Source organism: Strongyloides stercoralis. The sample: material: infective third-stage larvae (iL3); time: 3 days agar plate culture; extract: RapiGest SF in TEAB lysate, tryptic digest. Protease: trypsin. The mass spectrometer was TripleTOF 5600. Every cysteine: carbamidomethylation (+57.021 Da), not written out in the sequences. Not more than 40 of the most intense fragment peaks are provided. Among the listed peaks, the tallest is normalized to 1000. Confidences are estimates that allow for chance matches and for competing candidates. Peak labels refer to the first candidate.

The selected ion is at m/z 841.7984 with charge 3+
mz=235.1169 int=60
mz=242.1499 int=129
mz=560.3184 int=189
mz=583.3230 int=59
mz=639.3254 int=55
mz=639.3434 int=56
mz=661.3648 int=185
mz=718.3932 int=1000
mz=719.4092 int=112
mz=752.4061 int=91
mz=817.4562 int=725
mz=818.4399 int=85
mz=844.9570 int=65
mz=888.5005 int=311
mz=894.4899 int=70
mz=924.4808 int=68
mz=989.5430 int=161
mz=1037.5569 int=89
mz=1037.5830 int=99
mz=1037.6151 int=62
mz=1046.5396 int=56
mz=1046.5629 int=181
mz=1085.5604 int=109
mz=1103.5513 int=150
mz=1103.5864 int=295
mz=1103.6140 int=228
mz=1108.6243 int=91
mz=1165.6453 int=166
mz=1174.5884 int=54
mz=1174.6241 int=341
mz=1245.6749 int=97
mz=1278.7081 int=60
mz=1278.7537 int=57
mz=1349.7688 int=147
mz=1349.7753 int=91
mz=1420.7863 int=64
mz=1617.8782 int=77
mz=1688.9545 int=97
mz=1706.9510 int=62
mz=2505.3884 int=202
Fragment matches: y5 at 560.32; y6 at 661.36; y7 at 718.39; y8 at 817.46; y9 at 888.50; y10 at 989.54; y11 at 1046.56; y12 at 1103.59; y13 at 1174.62; y14 at 1245.67; b2 at 242.15; b9 at 1037.58; b10 at 1165.65; b10(2+) at 583.32; b11 at 1278.71; b12 at 1349.77; b13 at 1420.79; b16(2+) at 818.44; b17 at 1706.95; y12-H2O at 1085.56; b16-H2O at 1617.88; b17-H2O(2+) at 844.96; b18-H2O(2+) at 894.49; internal-PHLYQ at 639.33
Ranking:
  IQATLPHLYQLAAGGTAVGTGLNTR - very high, 99%
Calculated monoisotopic mass: 2522.3605 Da; Precursor mass error: +5.1 ppm; Bond coverage: 13 of 24; Protein's organism: Strongyloides stercoralis; Neutral mass: 2522.373 Da